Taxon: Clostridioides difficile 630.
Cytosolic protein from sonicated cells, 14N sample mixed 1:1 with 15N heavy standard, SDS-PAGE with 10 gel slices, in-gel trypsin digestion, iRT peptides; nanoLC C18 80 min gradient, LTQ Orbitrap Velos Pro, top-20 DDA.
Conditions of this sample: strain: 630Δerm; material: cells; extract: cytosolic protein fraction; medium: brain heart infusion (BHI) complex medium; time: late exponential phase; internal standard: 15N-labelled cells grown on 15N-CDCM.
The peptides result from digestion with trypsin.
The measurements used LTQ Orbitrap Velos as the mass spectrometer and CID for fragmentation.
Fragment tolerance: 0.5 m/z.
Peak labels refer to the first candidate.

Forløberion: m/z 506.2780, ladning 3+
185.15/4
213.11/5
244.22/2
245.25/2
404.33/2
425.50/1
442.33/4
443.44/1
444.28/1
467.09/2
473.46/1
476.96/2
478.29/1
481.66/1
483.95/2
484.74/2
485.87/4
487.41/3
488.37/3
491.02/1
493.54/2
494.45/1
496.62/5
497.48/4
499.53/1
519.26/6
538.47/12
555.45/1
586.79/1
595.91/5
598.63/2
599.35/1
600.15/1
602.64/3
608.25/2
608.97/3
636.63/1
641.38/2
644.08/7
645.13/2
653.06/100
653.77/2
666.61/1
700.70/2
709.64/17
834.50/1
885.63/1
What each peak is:
* 185.15 = a2
* 213.11 = b2
* 404.33 = y4
* 442.33 = b4
* 443.44 = b4 13C
* 519.26 = y5
* 538.47 = y10++
* 595.91 = y11++
* 653.06 = y12++
* 709.64 = y13++
Sequence: VLNDIKDSIN(+0.98)GTVK
Posterior probability: 98%
Matched intensity: 68%
Bond coverage: 6 of 13
Species: Clostridioides difficile
Measured neutral mass: 1515.812 Da